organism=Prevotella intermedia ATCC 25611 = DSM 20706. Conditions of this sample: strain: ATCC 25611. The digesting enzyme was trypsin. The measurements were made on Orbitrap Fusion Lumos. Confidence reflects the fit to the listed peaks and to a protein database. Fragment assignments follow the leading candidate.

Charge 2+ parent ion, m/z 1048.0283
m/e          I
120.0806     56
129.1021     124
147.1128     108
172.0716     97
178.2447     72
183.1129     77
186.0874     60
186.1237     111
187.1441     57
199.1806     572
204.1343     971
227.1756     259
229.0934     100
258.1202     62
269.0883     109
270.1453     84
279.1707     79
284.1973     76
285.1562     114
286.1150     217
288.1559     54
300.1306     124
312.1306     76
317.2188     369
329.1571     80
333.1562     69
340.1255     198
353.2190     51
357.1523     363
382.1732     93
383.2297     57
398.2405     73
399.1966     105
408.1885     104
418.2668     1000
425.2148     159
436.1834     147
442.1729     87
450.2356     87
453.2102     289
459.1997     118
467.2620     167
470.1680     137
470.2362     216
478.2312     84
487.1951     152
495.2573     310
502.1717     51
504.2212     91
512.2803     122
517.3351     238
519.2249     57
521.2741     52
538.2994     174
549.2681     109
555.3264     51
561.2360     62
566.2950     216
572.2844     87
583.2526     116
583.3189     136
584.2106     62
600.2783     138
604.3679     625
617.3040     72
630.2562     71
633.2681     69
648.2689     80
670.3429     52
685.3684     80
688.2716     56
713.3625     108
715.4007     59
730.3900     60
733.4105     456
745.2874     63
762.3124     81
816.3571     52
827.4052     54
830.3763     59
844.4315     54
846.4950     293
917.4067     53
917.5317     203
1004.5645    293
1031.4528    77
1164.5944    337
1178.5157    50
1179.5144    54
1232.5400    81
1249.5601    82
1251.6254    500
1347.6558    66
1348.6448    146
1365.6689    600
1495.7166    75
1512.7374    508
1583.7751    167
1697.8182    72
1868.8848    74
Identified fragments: 147.11 = y1 +K, 204.13 = y2 +G, 317.22 = y3 +I, 418.27 = y4 +T, 517.34 = y5 +V, 604.37 = y6 +S, 733.41 = y7 +E, 846.50 = y8 +L, 917.53 = y9 +A, 1004.56 = y10 +S, 1164.59 = y11 +C(cam), 1251.63 = y12 +S, 1365.67 = y13 +N, 1512.74 = y14 +F, 1583.78 = y15 +A, 1697.82 = y16 +N, 1868.88 = y18 +GN, 227.18 = b2 +II, 284.20 = b3 +G, 398.24 = b4 +N, 512.28 = b5 +N, 583.32 = b6 +A, 730.39 = b7 +F, 844.43 = b8 +N, 1249.56 = b12, 129.10 = y1-H2O, 186.12 = y2-H2O, 715.40 = y7-H2O, 1347.66 = y13-H2O, 1348.64 = y13-NH3, 1495.72 = y14-NH3, 495.26 = b5-NH3, 566.30 = b6-NH3, 713.36 = b7-NH3, 827.41 = b8-NH3, 1232.54 = b12-NH3, 199.18 = a2, 555.33 = a6, 172.07 = int GN, 186.09 = int NA, 229.09 = int NN, 270.15 = int SVT-H2O, 285.16 = int IGN, 286.12 = int GNN, 288.16 = int SVT, 300.13 = int NNA, 333.16 = int NAF, 357.15 = int GNNA, 399.20 = int IGNN, 120.08 = immonium F
Sequence: IIGNNAFNSC(cam)SALESVTIGK [near certain, 99%]
Explained intensity: 70%
Observed mass: 2094.042 Da